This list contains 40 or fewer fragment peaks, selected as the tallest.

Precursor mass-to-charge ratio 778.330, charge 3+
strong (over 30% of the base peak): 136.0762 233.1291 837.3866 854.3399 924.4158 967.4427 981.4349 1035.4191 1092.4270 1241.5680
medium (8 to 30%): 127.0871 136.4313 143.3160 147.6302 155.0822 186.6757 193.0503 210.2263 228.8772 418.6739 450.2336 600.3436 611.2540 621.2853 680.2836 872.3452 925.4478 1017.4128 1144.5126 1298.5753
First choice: HGSGSGQSSSYGPYGSGSGWSSSR(me) (prob. 35%)
Neutral mass: 2331.968 Da
Fragment assignments: 127.0871 int GP-CO | 136.0762 imm. Y | 155.0822 int GP | 450.2336 y4 | 611.2540 b7 | 621.2853 y12++ | 680.2836 b8-H2O | 837.3866 y8 | 854.3399 b10-H2O | 872.3452 b10 | 924.4158 y9 | 981.4349 y10 | 1017.4128 b11-H2O | 1035.4191 b11 | 1092.4270 b12 | 1144.5126 y11 | 1241.5680 y12 | 1298.5753 y13

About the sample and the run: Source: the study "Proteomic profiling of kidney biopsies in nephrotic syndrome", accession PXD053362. The analysed material came from Homo sapiens. Sample details: material: laser-microdissected kidney biopsy tissue (FFPE); clinical group: idiopathic nephrotic syndrome. The protease here was trypsin. Instrument: Orbitrap Exploris 480; fragmentation: HCD.